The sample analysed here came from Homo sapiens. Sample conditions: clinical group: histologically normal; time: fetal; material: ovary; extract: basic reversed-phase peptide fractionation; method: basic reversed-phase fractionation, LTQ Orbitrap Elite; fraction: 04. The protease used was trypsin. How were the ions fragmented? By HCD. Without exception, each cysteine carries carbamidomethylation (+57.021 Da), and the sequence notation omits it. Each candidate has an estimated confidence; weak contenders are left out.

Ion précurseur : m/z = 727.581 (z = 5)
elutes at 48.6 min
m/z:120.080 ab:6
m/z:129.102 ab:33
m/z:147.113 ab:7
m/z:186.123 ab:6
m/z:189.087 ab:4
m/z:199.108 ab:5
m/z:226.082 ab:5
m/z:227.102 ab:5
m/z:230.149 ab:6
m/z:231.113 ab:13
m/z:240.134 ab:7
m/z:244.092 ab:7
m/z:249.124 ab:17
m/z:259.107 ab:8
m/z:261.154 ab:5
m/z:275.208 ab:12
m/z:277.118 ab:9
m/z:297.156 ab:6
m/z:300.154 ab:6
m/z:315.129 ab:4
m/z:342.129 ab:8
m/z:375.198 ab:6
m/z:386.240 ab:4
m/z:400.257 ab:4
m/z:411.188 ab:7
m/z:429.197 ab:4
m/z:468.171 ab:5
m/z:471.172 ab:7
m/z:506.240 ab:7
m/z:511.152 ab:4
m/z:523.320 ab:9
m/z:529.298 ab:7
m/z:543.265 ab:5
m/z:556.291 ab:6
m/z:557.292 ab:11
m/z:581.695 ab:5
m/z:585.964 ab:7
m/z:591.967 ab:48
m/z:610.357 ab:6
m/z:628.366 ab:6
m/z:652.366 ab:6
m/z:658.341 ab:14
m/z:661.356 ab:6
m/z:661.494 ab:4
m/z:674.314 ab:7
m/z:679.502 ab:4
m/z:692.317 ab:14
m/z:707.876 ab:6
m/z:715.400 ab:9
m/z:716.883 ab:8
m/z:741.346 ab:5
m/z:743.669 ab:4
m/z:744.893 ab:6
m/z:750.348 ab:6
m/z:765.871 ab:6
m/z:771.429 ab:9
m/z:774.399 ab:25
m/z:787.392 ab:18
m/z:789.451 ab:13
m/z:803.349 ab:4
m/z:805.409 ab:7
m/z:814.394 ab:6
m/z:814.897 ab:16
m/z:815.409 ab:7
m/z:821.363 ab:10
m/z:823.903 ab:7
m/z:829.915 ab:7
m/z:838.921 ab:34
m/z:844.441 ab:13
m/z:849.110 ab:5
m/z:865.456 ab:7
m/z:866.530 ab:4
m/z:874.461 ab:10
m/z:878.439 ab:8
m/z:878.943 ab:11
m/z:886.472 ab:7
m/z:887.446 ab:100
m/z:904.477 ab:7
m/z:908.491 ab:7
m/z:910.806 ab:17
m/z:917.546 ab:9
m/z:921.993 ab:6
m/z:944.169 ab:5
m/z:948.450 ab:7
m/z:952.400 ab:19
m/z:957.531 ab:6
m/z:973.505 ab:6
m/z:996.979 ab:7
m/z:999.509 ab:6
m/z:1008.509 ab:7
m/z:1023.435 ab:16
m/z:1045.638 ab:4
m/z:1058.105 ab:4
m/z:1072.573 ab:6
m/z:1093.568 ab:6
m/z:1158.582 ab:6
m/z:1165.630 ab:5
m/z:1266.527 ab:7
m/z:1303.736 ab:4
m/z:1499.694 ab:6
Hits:
1) EFEGKTLVSVTKEGLELPEDEEEKKKQEEKK 99%
Modified residues: none
Chemical formula: C158H261N39O58
Calculated mass: 3632.8673 Da
Share of listed intensity explained: 60%
Cleavages seen: 17 of 30
From protein: Heat shock protein HSP 90-alpha (HSP90AA1, P07900)
Protein positions: 535-565
Fragment assignments: [(120.08, "imm(F)"), (129.10, "y1-H2O"), (147.11, "y1"), (186.12, "internal-GK"), (199.11, "internal-PE-CO"), (227.10, "internal-PE"), (230.15, "internal-KT"), (249.12, "a2"), (259.11, "b2-H2O"), (275.21, "y2"), (277.12, "b2"), (300.15, "internal-EGL"), (342.13, "internal-PED"), (386.24, "y3-H2O"), (400.26, "internal-GKTL"), (429.20, "internal-EGLE"), (471.17, "internal-PEDE"), (523.32, "y8 2+"), (591.97, "y14 3+"), (652.37, "y10 2+"), (661.36, "y5"), (674.31, "b6-H2O"), (707.88, "y11-H2O 2+"), (716.88, "y11 2+"), (771.43, "y6-H2O"), (774.40, "y12 2+"), (787.39, "b7-H2O"), (789.45, "y6"), (805.41, "b7"), (829.92, "y13-H2O 2+"), (838.92, "y13 2+"), (865.46, "b16-H2O 2+"), (874.46, "b16 2+"), (878.44, "y14-H2O 2+"), (878.94, "y14-H2O 2+ iso1"), (886.47, "b8-H2O"), (887.45, "y14 2+"), (904.48, "b8"), (910.81, "y23 3+"), (917.55, "y7"), (921.99, "b17-H2O 2+"), (973.51, "b9-H2O"), (999.51, "y16-H2O 2+"), (1008.51, "y16 2+"), (1045.64, "y8"), (1072.57, "b10-H2O"), (1093.57, "y18 2+")]